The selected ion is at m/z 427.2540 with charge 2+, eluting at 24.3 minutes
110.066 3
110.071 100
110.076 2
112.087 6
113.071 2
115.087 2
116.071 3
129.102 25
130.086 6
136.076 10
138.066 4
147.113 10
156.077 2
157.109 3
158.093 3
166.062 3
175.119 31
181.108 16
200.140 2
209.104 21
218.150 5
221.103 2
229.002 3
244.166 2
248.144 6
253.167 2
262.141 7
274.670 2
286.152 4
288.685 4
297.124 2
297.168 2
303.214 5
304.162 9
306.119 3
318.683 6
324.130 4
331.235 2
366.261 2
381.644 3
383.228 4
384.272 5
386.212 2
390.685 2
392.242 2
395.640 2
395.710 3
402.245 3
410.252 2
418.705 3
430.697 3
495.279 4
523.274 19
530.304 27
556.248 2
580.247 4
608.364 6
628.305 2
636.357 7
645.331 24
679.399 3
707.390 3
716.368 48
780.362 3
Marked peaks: 147.113 (y1); 218.150 (y2); 331.235 (y3); 386.212 (b3); 523.274 (b4); 262.141 (b4^2); 636.357 (b5); 318.683 (b5^2); 707.390 (b6); 129.102 (y1-H2O); 130.086 (y1-NH3); 200.140 (y2-H2O); 495.279 (a4); 608.364 (a5); 679.399 (a6); 110.071 (H immonium); 112.087 (R-NH3 immonium)
Shortlist:
1. RTQHLAK - 0.75
2. none of these - 0.25
Precursor neutral mass: 852.493 Da
Probably mixed in: HADQQVR/2 at m/z 427.22, with 175.119 (y1); 209.104 (b2); 324.130 (b3); 402.245 (y3); 530.304 (y4); 580.247 (b5); 645.331 (y5); 716.368 (y6)

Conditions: The proteins had been digested by trypsin. How were the spectra acquired? On Orbitrap Exploris 480, using HCD.